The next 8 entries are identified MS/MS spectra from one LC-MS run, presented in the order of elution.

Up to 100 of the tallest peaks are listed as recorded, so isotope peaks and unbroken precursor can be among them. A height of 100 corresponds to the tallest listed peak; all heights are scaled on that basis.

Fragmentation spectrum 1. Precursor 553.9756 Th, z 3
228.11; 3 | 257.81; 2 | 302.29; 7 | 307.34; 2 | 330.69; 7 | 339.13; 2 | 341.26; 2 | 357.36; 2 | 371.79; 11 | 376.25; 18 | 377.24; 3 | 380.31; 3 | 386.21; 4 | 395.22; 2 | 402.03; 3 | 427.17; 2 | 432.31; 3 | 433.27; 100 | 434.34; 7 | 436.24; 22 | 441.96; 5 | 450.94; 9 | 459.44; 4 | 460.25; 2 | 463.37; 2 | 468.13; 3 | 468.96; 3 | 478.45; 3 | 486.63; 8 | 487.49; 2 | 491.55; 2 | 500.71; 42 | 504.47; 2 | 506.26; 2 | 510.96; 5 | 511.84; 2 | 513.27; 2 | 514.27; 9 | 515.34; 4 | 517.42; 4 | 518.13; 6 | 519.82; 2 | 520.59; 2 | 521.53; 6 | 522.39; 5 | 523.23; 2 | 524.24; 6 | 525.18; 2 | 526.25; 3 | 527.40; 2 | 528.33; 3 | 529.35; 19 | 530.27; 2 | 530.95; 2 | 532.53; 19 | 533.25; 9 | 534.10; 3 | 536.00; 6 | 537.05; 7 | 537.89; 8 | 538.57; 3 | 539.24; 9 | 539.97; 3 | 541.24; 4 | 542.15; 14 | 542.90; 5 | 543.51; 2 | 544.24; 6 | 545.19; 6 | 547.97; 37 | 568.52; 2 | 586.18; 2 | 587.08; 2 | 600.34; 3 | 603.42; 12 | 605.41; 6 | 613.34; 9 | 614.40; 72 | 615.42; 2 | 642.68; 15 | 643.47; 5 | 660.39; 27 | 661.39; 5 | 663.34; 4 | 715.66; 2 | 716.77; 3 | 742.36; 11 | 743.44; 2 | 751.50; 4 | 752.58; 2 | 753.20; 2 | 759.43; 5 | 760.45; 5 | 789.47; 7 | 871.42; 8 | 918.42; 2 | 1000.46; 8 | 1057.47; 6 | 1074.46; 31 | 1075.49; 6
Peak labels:
532.53	y2 +K[+229.1629]R
660.39	y3 +Q
789.47	y4 +E
395.22	y4++
918.42	y5 +E
614.40	b3 +[+229.1629]-QQQ
742.36	b4 +Q
371.79	b4++
871.42	b5 +E
436.24	b5++
1000.46	b6 +E
500.71	b6++
514.27	y2-H2O
450.94	y5-H2O++
547.97	precursor-H2O+++
615.42	b3 iso1
661.39	y3 iso1
Best match: [+229.1629]-QQQQEEQK[+229.1629]R
Confidence in the match: 98%
Backbone bonds with an ion: 5 of 8 | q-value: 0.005 | Taxon: Homo sapiens | Precursor neutral mass: 1658.905 Da

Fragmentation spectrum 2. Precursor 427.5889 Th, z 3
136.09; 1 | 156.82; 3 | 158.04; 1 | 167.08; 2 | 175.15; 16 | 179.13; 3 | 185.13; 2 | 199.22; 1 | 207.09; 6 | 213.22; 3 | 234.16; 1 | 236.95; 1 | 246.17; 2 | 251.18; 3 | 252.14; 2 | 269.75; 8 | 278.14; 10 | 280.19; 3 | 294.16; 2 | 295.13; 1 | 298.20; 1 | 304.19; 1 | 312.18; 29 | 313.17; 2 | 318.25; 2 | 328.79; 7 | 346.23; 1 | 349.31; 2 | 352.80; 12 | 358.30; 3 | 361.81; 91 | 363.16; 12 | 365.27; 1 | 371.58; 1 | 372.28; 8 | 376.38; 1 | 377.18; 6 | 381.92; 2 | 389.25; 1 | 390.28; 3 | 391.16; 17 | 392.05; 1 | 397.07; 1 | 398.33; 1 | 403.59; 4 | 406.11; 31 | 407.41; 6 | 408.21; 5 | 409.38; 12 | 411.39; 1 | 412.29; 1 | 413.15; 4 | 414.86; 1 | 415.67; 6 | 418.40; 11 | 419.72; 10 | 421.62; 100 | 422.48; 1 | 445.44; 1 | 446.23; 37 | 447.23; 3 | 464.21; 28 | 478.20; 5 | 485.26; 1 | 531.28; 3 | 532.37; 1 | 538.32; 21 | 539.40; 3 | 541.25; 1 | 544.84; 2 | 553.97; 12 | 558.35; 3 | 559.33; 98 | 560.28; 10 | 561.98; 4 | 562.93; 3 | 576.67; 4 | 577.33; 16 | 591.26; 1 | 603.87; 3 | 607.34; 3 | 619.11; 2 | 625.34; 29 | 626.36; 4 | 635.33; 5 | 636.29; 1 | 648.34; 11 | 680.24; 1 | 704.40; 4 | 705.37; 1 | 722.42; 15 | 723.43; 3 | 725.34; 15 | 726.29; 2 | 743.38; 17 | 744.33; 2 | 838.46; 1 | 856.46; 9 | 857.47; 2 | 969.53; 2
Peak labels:
175.15	y1 +R
312.18	y2 +H
213.22	y3++ +I
538.32	y4 +L
269.75	y4++
625.34	y5 +S
722.42	y6 +P
361.81	y6++
418.40	y7++ +L
446.23	b2 +[+229.1629]-SE
559.33	b3 +L
328.79	b4++ +P
743.38	b5 +S
372.28	b5++
856.46	b6 +L
553.97	b8++ +IH
294.16	y2-H2O
607.34	y5-H2O
704.40	y6-H2O
352.80	y6-H2O++
409.38	y7-H2O++
363.16	b5-H2O++
419.72	b6-H2O++
544.84	b8-H2O++
531.28	a3
421.62	precursor-H2O+++
447.23	b2 iso1
539.40	y4 iso1
560.28	b3 iso1
626.36	y5 iso1
705.37	y6-H2O iso1
723.43	y6 iso1
744.33	b5 iso1
857.47	b6 iso1
Best match: [+229.1629]-SELPSLIHR
Confidence in the match: 99%
Backbone bonds with an ion: 7 of 8 | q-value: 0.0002 | Taxon: Homo sapiens | Precursor neutral mass: 1279.745 Da

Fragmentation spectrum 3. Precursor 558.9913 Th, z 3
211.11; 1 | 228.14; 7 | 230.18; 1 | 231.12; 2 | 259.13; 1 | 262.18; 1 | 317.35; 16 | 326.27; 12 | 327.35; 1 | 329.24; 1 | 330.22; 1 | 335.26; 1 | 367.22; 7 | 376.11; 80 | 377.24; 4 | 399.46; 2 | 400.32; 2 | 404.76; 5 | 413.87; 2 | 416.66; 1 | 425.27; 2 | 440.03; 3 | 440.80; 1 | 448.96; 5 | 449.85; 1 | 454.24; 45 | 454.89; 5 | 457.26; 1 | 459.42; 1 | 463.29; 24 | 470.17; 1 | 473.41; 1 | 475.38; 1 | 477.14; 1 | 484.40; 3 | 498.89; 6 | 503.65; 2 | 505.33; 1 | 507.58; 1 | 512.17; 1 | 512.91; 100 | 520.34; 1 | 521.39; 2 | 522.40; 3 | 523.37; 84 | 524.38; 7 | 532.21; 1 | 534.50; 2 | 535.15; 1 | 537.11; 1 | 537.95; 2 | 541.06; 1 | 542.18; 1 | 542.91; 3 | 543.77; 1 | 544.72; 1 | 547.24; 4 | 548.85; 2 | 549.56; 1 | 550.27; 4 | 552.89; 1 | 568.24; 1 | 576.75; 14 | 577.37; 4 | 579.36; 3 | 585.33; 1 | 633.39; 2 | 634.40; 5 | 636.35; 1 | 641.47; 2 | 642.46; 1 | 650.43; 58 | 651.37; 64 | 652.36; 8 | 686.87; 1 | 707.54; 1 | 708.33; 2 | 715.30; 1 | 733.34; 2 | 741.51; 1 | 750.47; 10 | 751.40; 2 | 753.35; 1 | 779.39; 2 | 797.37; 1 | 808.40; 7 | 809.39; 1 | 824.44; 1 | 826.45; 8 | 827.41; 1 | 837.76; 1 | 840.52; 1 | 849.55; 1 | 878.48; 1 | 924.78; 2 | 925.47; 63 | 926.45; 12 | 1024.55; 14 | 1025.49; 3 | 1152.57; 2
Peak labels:
523.37	y2 +FK[+229.1629]
651.37	y3 +Q
326.27	y3++
750.47	y4 +V
925.47	b6
463.29	b6++
1024.55	b7 +V
512.91	b7++
576.75	b8++ +Q
650.43	b9++ +F
634.40	y3-NH3
317.35	y3-H2O++
454.24	b6-H2O++
376.11	y1 or y4++
524.38	y2 iso1
652.36	y3 iso1
751.40	y4 iso1
926.45	b6 iso1
1025.49	b7 iso1
Best match: [+229.1629]-MRGFGFVQFK[+229.1629]
Confidence in the match: 99%
Backbone bonds with an ion: 4 of 9 | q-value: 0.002 | Taxon: Homo sapiens | Precursor neutral mass: 1673.952 Da

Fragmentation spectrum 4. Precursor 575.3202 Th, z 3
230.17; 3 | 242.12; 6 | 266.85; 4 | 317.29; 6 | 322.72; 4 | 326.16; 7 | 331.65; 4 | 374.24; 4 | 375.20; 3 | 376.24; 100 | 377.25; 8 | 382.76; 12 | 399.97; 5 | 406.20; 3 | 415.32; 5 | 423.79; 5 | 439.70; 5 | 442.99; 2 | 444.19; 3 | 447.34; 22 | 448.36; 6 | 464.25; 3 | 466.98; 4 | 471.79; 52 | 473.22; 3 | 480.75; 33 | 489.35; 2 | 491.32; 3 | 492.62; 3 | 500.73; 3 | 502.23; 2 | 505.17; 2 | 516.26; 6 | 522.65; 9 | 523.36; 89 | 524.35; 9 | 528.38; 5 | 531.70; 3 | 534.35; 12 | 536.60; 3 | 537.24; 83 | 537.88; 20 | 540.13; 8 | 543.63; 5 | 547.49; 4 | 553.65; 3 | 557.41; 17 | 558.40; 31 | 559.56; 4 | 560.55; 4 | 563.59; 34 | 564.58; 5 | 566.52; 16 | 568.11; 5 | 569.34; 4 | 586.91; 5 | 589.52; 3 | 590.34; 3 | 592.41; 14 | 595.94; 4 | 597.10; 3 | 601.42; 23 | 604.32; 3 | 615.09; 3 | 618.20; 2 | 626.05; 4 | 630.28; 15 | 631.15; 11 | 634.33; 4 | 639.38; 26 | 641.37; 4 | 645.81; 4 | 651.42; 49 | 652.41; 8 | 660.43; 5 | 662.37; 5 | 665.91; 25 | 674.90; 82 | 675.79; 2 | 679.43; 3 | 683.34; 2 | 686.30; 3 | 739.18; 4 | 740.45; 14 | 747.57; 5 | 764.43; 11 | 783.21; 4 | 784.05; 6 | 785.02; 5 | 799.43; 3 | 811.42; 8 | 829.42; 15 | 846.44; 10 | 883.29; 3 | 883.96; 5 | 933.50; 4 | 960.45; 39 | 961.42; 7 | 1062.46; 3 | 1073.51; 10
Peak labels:
376.24	y1 +K[+229.1629]
523.36	y2 +F
651.42	y3 +Q
764.43	y4 +L
382.76	y4++
317.29	b1 +[+229.1629]-S
516.26	b3 +AQ
829.42	b6 +DPT
960.45	b7 +M
480.75	b7++
1073.51	b8 +L
537.24	b8++
601.42	b9++ +Q
674.90	b10++ +F
811.42	b6-H2O
471.79	b7-H2O++
592.41	b9-H2O++
665.91	b10-H2O++
377.25	y1 iso1
524.35	y2 iso1
652.41	y3 iso1
961.42	b7 iso1
Best match: [+229.1629]-SAQDPTMLQFK[+229.1629]
Confidence in the match: 99%
Backbone bonds with an ion: 7 of 10 | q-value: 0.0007 | Taxon: Homo sapiens | Precursor neutral mass: 1722.939 Da

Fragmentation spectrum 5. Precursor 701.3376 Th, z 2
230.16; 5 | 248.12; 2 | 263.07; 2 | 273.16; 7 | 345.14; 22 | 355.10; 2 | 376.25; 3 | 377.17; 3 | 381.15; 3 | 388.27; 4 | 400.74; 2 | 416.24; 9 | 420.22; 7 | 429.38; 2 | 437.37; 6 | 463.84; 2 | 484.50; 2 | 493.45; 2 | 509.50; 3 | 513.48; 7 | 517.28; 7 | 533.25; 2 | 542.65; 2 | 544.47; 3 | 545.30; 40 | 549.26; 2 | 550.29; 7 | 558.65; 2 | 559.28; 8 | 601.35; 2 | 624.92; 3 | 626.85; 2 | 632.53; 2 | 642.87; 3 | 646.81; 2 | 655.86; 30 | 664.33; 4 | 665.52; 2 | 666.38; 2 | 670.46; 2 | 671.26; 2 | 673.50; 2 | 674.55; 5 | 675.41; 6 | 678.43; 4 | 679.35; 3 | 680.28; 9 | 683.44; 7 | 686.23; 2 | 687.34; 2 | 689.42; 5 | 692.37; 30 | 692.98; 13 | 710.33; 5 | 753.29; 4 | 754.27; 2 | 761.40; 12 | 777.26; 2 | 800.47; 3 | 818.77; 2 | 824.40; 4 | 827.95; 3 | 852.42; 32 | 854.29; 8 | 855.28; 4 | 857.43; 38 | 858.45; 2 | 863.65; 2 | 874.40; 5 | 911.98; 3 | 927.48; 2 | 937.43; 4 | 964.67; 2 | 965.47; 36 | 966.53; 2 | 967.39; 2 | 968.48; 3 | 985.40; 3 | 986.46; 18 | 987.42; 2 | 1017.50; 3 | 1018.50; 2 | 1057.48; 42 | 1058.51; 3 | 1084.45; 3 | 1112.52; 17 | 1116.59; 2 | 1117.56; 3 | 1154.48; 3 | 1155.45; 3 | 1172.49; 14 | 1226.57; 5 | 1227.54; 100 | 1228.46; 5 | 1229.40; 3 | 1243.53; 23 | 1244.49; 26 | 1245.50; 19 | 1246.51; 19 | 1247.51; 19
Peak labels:
437.37	y3 +FDR
550.29	y4 +L
710.33	y5 +C[+57.0215]
857.43	y6 +F
986.46	y7 +E
1057.48	y8 +A
345.14	b1 +[+229.1629]-D
416.24	b2 +A
545.30	b3 +E
852.42	b5 +FC[+57.0215]
965.47	b6 +L
1112.52	b7 +F
1227.54	b8 +D
273.16	y2-NH3
533.25	y4-NH3
968.48	y7-H2O
388.27	a2
517.28	a3
664.33	a4
824.40	a5
937.43	a6
858.45	y6 iso1
966.53	b6 iso1
987.42	y7 iso1
1058.51	y8 iso1
1228.46	b8 iso1
Best match: [+229.1629]-DAEFC[+57.0215]LFDR
Confidence in the match: 99%
Backbone bonds with an ion: 8 of 8 | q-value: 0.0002 | Taxon: Homo sapiens | Precursor neutral mass: 1400.661 Da

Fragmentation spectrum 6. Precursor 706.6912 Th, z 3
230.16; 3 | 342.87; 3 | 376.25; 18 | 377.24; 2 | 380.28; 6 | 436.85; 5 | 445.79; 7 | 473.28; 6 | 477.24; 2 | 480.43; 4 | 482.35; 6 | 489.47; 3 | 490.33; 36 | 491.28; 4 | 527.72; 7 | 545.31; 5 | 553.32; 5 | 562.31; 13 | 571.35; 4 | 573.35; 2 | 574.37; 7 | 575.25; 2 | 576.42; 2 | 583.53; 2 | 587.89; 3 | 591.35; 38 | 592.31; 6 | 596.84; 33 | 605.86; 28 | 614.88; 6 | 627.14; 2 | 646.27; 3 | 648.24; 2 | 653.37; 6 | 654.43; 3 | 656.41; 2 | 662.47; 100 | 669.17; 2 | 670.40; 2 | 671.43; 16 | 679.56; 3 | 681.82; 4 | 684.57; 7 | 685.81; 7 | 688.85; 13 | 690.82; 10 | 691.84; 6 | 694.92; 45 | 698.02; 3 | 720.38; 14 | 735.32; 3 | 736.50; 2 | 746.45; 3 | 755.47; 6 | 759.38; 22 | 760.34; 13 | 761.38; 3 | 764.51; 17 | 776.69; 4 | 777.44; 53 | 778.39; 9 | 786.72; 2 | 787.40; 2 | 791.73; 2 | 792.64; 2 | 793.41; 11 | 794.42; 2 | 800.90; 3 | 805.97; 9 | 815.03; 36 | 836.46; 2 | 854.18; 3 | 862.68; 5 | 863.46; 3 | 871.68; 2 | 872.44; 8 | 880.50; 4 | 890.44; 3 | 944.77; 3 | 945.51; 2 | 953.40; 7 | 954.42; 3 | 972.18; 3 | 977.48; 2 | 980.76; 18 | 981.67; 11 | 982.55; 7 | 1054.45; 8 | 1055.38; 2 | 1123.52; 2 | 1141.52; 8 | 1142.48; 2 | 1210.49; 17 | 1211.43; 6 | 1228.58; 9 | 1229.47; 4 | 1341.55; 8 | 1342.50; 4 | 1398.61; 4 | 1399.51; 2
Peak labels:
376.25	y1 +K[+229.1629]
490.33	y2 +N
591.35	y3 +T
720.38	y4 +E
777.44	y5 +G
890.44	y6 +L
445.79	y6++
977.48	y7 +S
489.47	y7++
787.40	y12++
545.31	b2 +[+229.1629]-WE
646.27	b3 +T
793.41	b4 +F
953.40	b5 +C[+57.0215]
1054.45	b6 +T
1141.52	b7 +S
571.35	b7++
1228.58	b8 +S
614.88	b8++
1341.55	b9 +L
671.43	b9++
1398.61	b10 +G
764.51	b11++ +E
815.03	b12++ +T
473.28	y2-NH3
573.35	y3-H2O
759.38	y5-H2O
1123.52	b7-H2O
562.31	b7-H2O++
1210.49	b8-H2O
605.86	b8-H2O++
662.47	b9-H2O++
690.82	b10-H2O++
805.97	b12-H2O++
377.24	y1 iso1
491.28	y2 iso1
592.31	y3 iso1
760.34	y5-H2O iso1
778.39	y5 iso1
794.42	b4 iso1
954.42	b5 iso1
1055.38	b6 iso1
1142.48	b7 iso1
1211.43	b8-H2O iso1
1229.47	b8 iso1
1342.50	b9 iso1
1399.51	b10 iso1
Best match: [+229.1629]-WETFC[+57.0215]TSSLGETNK[+229.1629]
Confidence in the match: 99%
Backbone bonds with an ion: 12 of 13 | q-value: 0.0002 | Taxon: Homo sapiens | Precursor neutral mass: 2117.052 Da

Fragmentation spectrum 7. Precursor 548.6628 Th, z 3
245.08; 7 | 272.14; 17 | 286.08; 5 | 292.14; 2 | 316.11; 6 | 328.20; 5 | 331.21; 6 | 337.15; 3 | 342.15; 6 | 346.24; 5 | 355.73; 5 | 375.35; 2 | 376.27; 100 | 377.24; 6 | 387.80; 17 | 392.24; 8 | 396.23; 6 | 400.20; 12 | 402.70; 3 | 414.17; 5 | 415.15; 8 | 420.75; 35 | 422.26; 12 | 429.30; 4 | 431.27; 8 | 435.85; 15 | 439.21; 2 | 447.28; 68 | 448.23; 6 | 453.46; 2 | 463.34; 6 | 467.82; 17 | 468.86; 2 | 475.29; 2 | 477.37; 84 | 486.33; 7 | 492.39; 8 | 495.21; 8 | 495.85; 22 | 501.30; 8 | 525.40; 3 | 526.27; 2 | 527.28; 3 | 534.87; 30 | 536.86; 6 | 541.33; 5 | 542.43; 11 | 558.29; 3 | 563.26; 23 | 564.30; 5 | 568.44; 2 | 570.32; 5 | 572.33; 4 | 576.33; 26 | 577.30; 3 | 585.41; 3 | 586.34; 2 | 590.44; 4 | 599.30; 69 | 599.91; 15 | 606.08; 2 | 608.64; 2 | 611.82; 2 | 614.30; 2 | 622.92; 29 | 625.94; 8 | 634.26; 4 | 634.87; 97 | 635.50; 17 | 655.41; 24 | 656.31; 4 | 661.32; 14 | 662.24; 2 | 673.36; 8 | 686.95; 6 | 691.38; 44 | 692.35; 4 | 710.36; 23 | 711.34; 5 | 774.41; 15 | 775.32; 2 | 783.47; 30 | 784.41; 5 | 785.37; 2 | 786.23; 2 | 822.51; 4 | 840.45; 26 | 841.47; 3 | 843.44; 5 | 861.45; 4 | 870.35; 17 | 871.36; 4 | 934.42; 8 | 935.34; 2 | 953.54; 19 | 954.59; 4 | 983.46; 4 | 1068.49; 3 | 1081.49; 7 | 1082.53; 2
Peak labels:
376.27	y1 +K[+229.1629]
447.28	y2 +A
576.33	y3 +E
691.38	y4 +D
402.70	y5++ +L
861.45	y6 +G
431.27	y6++
495.21	y7++ +Q
542.43	b3 +[+229.1629]-AQL
655.41	b4 +L
783.47	b5 +Q
392.24	b5++
840.45	b6 +G
420.75	b6++
953.54	b7 +L
477.37	b7++
534.87	b8++ +D
599.30	b9++ +E
634.87	b10++ +A
558.29	y3-H2O
673.36	y4-H2O
422.26	y6-H2O++
822.51	b6-H2O
377.24	y1 iso1
448.23	y2 iso1
577.30	y3 iso1
656.31	b4 iso1
692.35	y4 iso1
784.41	b5 iso1
841.47	b6 iso1
954.59	b7 iso1
Best match: [+229.1629]-AQLLQGLDEAK[+229.1629]
Confidence in the match: 99%
Backbone bonds with an ion: 8 of 10 | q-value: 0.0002 | Taxon: Homo sapiens | Precursor neutral mass: 1642.967 Da

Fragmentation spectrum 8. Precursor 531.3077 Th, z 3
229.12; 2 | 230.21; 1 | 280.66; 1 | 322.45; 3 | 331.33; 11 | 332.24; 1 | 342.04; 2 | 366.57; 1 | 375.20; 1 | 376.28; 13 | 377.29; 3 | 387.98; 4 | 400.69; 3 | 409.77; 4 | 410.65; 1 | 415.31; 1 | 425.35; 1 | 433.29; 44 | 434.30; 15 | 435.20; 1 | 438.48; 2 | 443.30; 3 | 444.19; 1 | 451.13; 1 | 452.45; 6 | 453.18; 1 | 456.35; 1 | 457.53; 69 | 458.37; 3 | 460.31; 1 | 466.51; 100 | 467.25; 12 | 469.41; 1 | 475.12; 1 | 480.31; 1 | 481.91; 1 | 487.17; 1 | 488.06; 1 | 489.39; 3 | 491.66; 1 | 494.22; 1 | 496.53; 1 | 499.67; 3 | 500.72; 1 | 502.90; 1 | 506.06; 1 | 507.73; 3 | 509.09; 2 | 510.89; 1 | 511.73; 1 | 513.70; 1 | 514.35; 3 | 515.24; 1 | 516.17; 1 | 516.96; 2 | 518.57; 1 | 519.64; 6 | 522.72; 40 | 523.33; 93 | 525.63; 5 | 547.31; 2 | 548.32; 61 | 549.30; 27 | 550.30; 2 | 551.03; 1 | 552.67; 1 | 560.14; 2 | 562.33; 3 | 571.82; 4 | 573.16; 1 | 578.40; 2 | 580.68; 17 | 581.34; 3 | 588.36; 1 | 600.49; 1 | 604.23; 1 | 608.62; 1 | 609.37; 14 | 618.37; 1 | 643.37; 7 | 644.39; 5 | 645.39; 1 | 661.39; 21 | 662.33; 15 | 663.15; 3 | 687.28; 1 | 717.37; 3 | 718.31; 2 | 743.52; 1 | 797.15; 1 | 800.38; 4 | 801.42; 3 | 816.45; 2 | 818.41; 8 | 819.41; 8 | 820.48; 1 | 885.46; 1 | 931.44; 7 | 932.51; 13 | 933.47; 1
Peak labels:
376.28	y1 +K[+229.1629]
433.29	y2 +G
548.32	y3 +D
661.39	y4 +L
331.33	y4++
387.98	y5++ +I
438.48	y6++ +T
717.37	b4
818.41	b5 +T
409.77	b5++
931.44	b6 +I
466.51	b6++
522.72	b7++ +L
580.68	b8++ +D
643.37	y4-H2O
800.38	b5-H2O
400.69	b5-H2O++
457.53	b6-H2O++
377.29	y1 iso1
434.30	y2 iso1
549.30	y3 iso1
Best match: [+229.1629]-ATWETILDGK[+229.1629]
Confidence in the match: 99%
Backbone bonds with an ion: 6 of 9 | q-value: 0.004 | Taxon: Homo sapiens | Precursor neutral mass: 1590.901 Da

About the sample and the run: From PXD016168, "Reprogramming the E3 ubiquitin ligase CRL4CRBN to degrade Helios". organism=Homo sapiens. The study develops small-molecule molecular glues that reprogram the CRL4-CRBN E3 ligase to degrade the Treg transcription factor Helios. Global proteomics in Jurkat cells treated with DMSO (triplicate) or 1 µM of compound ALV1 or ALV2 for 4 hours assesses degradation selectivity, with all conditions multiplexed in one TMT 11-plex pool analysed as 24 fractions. Sample conditions: run type: fraction series; strain: Jurkat; material: cells; health: T-cell acute lymphoblastic leukemia cell line; time: 4 hours; tmt channels: vehicle (DMSO) x3, ALV1 1 µM, ALV2 1 µM; fraction: 5. Protein digestion was performed with trypsin. The measurements used Orbitrap Fusion Lumos as the mass spectrometer and CID for fragmentation. Fragment tolerance: 0.5 m/z.